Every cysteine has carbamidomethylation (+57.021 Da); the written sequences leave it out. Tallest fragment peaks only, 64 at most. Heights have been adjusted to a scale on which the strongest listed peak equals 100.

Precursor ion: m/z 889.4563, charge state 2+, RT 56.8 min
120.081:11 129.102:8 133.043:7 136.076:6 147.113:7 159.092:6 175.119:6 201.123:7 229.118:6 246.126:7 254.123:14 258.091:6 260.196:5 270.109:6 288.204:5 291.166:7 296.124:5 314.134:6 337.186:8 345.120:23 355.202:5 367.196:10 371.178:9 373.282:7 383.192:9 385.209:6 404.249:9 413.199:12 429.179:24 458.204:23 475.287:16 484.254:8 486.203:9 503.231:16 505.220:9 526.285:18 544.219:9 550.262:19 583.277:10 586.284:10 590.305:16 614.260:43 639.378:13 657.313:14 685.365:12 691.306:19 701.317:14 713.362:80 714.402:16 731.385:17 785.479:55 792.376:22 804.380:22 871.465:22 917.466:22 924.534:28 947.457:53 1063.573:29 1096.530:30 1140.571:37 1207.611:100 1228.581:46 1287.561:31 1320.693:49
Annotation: 147.113 = y1 +K; 291.166 = y3 +GS; 404.249 = y4 +I; 475.287 = y5 +A; 590.305 = y6 +D; 947.457 = y9 +DEI; 1207.611 = y11 +FI; 1320.693 = y12 +I; 345.120 = b3 +SPC; 458.204 = b4 +I; 129.102 = y1-H2O; 484.254 = internal PCII; 120.081 = immonium F; 133.043 = immonium C(cam)
Likeliest peptide: SPCIIFIDEIDAIGSK
Assignment confidence: 99%
Close rivals: none
Modified residues: only the fixed ones; Calculated monoisotopic mass: 1776.8968 Da; Precursor error: +0.7 ppm; Bond coverage: 9 of 15; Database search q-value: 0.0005; Protein match: AAA+ ATPase domain-containing protein (PPAR00522_LOCUS22098, A0A7S0VM72); Measured neutral mass: 1776.898 Da

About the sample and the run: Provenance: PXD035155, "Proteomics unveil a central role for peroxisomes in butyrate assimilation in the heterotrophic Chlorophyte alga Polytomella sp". Species: Polytomella sp. SAG 198.80. For digestion, trypsin was used. The measurements were made on Q Exactive HF.